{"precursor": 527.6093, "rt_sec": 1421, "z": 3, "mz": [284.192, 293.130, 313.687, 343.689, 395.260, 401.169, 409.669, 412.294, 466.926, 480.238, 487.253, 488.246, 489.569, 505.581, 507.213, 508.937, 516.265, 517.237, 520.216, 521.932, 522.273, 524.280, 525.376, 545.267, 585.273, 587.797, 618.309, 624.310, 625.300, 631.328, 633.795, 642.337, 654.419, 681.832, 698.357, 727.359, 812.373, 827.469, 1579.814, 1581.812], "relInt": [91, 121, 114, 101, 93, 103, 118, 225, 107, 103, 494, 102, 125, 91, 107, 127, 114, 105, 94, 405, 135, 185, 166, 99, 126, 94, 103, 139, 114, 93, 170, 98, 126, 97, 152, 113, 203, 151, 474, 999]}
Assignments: 487.253 y(4); 624.310 y(5); 812.373 y(7); 585.273 y(10)²⁺; 698.357 y(12)²⁺; 412.294 b(4); 525.376 b(5); 654.419 b(6); 520.216 y(9)-NH3²⁺; 395.260 b(4)-NH3; 587.797 b(11)-NH3²⁺; 521.932 prec-NH3³⁺
What it could be:
  KGLLLEDGMHPNEK (0.99)
PTMs: none
Chemical formula: C68H113N19O22S
Error: +2.0 ppm
Matched intensity: 34%
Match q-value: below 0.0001
Protein match: Lipase/acylhydrolase domain protein (BruAb1_0083, Q57FT4)
Protein's organism: Brucella abortus
Order taken from the database: K1-G2, G8-M9, P11-K14

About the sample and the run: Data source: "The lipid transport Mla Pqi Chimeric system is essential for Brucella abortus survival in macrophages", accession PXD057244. Taxonomy: Brucella abortus. Digestion of the proteins employed trypsin. Data were collected on timsTOF Pro.